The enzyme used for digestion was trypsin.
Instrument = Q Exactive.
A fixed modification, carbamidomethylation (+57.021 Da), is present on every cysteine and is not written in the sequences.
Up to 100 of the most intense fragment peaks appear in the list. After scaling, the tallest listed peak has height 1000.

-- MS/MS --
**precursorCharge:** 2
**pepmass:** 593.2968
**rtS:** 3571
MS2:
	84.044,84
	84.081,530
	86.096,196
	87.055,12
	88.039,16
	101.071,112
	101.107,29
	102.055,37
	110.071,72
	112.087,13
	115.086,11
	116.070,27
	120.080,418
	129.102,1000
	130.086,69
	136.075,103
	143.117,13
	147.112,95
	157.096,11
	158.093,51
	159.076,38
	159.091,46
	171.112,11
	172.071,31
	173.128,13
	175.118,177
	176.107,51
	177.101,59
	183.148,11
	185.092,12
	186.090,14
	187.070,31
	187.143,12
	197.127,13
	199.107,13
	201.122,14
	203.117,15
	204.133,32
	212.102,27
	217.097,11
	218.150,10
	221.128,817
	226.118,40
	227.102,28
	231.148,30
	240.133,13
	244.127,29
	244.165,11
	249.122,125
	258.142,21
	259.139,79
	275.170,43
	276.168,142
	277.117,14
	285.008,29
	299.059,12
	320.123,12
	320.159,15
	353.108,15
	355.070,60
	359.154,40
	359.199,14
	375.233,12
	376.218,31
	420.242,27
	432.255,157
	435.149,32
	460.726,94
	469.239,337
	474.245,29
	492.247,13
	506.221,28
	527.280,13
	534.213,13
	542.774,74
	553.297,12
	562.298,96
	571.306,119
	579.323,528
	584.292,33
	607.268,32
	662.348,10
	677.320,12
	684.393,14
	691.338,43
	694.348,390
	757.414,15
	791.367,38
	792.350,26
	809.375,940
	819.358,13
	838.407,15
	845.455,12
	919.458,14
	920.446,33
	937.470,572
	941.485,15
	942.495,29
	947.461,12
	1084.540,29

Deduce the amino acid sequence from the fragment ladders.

The precursor has m/z 593.2968 and charge 2+, which gives a neutral mass of 1184.579 Da.

y series read C-terminus first; origin at water plus a proton (19.018):
y1 175.118: +156.100 = R
y2 276.168: +101.050 = T
y3 375.233: +99.065 = V
y4 432.255: +57.022 = G
y5 579.323: +147.068 = F
y6 694.348: +115.025 = D
y7 809.375: +115.027 = D
y8 937.470: +128.095 = K
y9 1084.540: +147.070 = F
Mass difference, last y ion to MH+: 101.05 = T

The b series is read from the N-terminus and starts from a proton (1.007):
b2 249.122: +248.115 = maybe F + T; order not shown
b4 492.247: +243.125 = maybe D + K, or R + S; order not shown
b5 607.268: +115.021 = D

It matches TFKDDFGVTR, which is 1184.583 Da by calculation.

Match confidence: 0.99
Peak identities: 129.102 internal GV-CO; 809.375 y7; 221.128 a2; 937.470 y8; 84.081 imm. K-NH3; 579.323 y5; 120.080 imm. F; 694.348 y6; 469.239 y8^2; 175.118 y1; 432.255 y4; 276.168 y2; 249.122 b2; 562.298 y5-NH3; 460.726 y8-NH3^2; 259.139 y2-NH3; 542.774 y9^2; 158.093 y1-NH3; 359.154 internal KDD; 791.367 y7-H2O; 584.292 prec-H2O^2; 920.446 y8-NH3; 435.149 internal DDFG; 607.268 b5; 1084.540 y9; 101.107 imm. K; 244.127 internal KD; 506.221 internal FKDD; 792.350 y7-NH3; 258.142 internal GVT; 88.039 imm. D; 919.458 y8-H2O; 201.122 internal VT; 173.128 internal VT-CO; 240.133 internal GVT-H2O; 492.247 b4; 112.087 imm. R-NH3; 320.123 internal DFG; 677.320 y6-NH3; 375.233 y3; 157.096 internal GV